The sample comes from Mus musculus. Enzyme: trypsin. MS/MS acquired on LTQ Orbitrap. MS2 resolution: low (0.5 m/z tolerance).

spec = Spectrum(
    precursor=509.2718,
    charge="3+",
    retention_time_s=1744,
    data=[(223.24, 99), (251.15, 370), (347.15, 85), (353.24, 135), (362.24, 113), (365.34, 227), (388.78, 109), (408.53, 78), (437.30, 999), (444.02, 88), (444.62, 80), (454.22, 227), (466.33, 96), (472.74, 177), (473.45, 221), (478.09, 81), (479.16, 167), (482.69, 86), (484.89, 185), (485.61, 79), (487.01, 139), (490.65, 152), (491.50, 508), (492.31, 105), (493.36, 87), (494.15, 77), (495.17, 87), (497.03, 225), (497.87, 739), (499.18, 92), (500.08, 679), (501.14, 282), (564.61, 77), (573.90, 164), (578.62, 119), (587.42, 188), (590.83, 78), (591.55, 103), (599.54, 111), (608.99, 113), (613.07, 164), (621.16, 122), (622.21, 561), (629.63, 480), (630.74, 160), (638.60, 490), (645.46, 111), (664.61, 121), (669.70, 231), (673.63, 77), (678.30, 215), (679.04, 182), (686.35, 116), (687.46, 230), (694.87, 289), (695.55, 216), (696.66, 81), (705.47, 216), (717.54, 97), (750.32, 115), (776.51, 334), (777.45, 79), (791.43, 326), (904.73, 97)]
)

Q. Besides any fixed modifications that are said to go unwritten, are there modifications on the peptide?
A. Yes, report a heavy SILAC label on K13.

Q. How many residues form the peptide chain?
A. 13 residues.

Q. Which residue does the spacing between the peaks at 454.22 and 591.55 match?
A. The match is histidine (H): gap 137.33, residue mass 137.06.

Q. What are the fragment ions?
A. 454.22 = y4, 591.55 = y5 +H, 705.47 = y6 +N, 776.51 = y7 +A, 388.78 = y7^2, 573.90 = y10^2 +ELQ, 638.60 = y11^2 +E, 694.87 = y12^2 +L, 251.15 = b2 +HL, 622.21 = b5 +EEL, 750.32 = b6 +Q, 587.42 = b10^2, 687.46 = b12^2 +SL, 362.24 = b3-18, 223.24 = a2, 353.24 = y3 or y6^2, 777.45 = y7 iso1

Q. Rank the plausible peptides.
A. HLEELQANHTSLK(+6.02)
Confidence: 99%